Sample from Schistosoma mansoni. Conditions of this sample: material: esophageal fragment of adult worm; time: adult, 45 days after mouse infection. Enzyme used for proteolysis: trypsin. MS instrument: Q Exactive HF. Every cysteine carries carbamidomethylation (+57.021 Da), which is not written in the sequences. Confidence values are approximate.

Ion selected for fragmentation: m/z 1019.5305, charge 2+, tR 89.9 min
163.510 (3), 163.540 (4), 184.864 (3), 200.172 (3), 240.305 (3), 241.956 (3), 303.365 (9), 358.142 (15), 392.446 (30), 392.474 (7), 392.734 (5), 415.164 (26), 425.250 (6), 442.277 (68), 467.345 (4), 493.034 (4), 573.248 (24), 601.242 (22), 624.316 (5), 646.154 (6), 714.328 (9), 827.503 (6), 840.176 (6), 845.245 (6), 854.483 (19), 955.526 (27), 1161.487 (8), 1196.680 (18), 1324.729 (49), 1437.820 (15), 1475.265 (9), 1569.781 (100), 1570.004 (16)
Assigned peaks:
442.277 y4
854.483 y8
955.526 y9 +T
1196.680 y11 +QL
1324.729 y12 +Q
1437.820 y13 +I
358.142 b3 +[Gln->pyro-Glu]-QVM[Oxidation]
415.164 b4 +G
601.242 b5 +W
714.328 b6 +I
425.250 y4-NH3
573.248 a5
Candidate: [Gln->pyro-Glu]-QVM[Oxidation]GWIQQLTGQNIPLGR - 90%
Modifications: cyclisation to pyroglutamate on the N-terminus and oxidation on M3; Theoretical neutral mass: 2037.0466 Da; Precursor mass error: -0.1 ppm; Neutral mass: 2037.046 Da; Stretches of unproven order: Q1-M3, Q8-L9, G11-I14, P15-R18